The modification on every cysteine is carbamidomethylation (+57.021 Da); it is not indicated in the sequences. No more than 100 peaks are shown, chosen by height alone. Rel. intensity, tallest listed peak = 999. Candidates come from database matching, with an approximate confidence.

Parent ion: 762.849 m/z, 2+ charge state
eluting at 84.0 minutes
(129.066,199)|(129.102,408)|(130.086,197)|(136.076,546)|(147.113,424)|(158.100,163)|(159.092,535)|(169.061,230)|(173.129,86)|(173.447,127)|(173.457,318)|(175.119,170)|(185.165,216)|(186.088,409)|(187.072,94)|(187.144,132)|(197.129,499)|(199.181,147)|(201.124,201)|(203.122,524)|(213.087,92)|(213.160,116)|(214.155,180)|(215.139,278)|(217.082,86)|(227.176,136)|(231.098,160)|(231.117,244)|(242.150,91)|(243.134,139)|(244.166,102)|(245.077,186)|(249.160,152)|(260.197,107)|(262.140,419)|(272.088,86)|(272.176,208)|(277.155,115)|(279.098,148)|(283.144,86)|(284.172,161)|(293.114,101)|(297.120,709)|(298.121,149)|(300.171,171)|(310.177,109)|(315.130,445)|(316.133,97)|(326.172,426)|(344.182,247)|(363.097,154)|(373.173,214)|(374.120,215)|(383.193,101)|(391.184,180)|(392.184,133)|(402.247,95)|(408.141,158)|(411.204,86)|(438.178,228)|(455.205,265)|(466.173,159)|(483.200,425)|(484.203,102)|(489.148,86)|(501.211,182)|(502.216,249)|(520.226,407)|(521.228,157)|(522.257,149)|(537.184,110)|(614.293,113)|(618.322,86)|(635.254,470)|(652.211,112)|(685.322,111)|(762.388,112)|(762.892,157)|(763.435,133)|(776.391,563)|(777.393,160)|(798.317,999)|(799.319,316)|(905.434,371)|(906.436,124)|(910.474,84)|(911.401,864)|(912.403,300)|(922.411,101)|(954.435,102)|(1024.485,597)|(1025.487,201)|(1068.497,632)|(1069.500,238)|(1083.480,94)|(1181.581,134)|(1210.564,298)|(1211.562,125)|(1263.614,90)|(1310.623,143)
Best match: EGQWLIYDEEDK
Chance of being right: 0.99
Competing matches: nothing close
Molecular formula: C68H97N15O25; Bonds covered: 10 of 11; Measured neutral mass: 1523.683 Da; Order not fixed by the main ion series: E1-G2
Identified fragments: 129.102 = y1-H2O, 130.086 = y1-NH3, 136.076 = immonium Y, 147.113 = y1, 159.092 = immonium W, 169.061 = b2-H2O, 187.072 = b2, 262.140 = y2, 297.120 = b3-H2O, 298.121 = b3-H2O isotope, 315.130 = b3, 316.133 = b3 isotope, 373.173 = y3-H2O, 374.120 = int(DEE), 391.184 = y3, 392.184 = int(IYD), 408.141 = int(YDE), 483.200 = b4-H2O, 484.203 = b4-H2O isotope, 489.148 = int(DEED), 501.211 = b4, 502.216 = y4-H2O, 520.226 = y4, 521.228 = int(IYDE), 537.184 = int(YDEE), 614.293 = b5, 635.254 = y5, 798.317 = y6, 799.319 = y6 isotope, 911.401 = y7, 912.403 = y7 isotope, 1024.485 = y8, 1025.487 = y8 isotope, 1210.564 = y9, 1211.562 = y9 isotope

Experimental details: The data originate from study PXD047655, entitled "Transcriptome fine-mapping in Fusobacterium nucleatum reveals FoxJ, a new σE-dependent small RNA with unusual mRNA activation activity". Derived from Fusobacterium nucleatum subsp. nucleatum ATCC 23726. Experimental condition: strain: ATCC 23726; material: cells; genome: NZ_CP028109.1. Proteolysis: trypsin. The instrument in this experiment was Orbitrap Fusion; ions were fragmented by HCD.